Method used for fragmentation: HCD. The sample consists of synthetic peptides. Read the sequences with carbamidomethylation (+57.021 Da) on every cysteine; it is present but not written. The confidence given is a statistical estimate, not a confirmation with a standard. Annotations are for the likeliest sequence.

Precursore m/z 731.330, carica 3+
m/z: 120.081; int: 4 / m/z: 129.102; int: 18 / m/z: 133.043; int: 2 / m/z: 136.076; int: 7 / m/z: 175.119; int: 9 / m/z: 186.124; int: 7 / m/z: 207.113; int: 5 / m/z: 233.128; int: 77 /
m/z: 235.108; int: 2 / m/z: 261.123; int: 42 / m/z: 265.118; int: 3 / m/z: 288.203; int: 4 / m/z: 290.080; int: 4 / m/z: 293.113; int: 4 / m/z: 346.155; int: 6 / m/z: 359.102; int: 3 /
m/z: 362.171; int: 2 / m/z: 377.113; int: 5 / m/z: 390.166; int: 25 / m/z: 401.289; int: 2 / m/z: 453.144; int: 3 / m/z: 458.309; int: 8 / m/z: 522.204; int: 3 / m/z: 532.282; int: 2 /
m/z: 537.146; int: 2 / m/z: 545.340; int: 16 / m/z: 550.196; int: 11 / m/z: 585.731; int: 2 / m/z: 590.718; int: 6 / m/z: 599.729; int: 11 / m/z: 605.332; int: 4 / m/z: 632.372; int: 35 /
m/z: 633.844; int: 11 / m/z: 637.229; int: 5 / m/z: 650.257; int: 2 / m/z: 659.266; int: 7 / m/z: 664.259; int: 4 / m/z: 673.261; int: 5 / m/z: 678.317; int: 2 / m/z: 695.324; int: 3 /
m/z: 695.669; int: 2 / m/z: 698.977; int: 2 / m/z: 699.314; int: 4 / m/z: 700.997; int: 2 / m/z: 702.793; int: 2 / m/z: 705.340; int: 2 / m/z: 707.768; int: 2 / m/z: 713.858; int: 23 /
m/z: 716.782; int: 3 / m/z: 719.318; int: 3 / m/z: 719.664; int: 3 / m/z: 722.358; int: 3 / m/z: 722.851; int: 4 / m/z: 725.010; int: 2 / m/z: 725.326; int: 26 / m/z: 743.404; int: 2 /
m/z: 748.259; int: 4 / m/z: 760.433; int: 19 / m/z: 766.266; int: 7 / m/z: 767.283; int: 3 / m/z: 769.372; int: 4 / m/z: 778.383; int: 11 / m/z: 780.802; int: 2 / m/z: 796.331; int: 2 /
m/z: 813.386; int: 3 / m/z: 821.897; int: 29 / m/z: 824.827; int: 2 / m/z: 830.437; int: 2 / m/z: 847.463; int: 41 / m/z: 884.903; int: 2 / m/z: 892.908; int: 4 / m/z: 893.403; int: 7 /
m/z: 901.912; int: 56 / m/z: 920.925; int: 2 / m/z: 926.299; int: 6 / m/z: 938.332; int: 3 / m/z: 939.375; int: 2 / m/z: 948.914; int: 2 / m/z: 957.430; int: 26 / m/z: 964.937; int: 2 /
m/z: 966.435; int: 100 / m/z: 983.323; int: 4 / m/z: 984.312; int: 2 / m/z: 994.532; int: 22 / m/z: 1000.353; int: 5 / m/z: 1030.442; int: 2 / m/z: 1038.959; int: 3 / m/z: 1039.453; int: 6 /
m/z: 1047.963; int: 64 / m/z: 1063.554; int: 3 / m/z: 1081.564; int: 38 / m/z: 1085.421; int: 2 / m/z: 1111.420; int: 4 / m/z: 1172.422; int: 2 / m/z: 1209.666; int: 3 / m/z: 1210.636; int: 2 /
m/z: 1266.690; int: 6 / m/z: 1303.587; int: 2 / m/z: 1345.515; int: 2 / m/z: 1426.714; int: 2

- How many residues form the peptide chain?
  The peptide is 19 residues long.

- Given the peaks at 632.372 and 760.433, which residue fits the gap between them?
  The separation is 128.061, consistent with glutamine (Q) at residue mass 128.059.

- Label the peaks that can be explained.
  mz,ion
120.081,immonium F
133.043,immonium C(cam)
136.076,immonium Y
175.119,y1
186.124,internal-GK
207.113,internal-SF-CO
233.128,a2
235.108,internal-SF
261.123,b2
265.118,internal-YE-CO
288.203,y2
290.080,internal-EC
293.113,internal-YE
346.155,internal-CGK
359.102,internal-ECS-H2O
362.171,a3
377.113,internal-ECS
390.166,b3
401.289,y3
453.144,internal-YEC
458.309,y4
522.204,a4
532.282,y10-H2O(2+)
537.146,internal-CSEC
545.340,y5
550.196,b4
590.718,b10-H2O(2+)
599.729,b10(2+)
605.332,y11(2+)
632.372,y6
633.844,y12(2+)
637.229,b5
664.259,b11-H2O(2+)
673.261,b11(2+)
698.977,y18(3+)
699.314,y18(3+)+i
705.340,y13-NH3(2+)
707.768,b12-H2O(2+)
713.858,y13(2+)
716.782,b12(2+)
725.326,parent-H2O(3+)
743.404,y7-NH3
748.259,b6-H2O
760.433,y7
766.266,b6
769.372,y14-H2O(2+)
778.383,y14(2+)
780.802,b13(2+)
813.386,y15-NH3(2+)
821.897,y15(2+)
830.437,y8-NH3
847.463,y8
892.908,y16-H2O(2+)
893.403,y16-NH3(2+)
901.912,y16(2+)
926.299,b7
957.430,y17-H2O(2+)
966.435,y17(2+)
983.323,b8
994.532,y9
1038.959,y18-H2O(2+)
1039.453,y18-NH3(2+)
1047.963,y18(2+)
1063.554,y10-H2O
1081.564,y10
1111.420,b9
1209.666,y11
1266.690,y12
1345.515,b11
1426.714,y13

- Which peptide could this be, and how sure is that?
  #1 PYECSECGKSFSQSSGLLR [99%]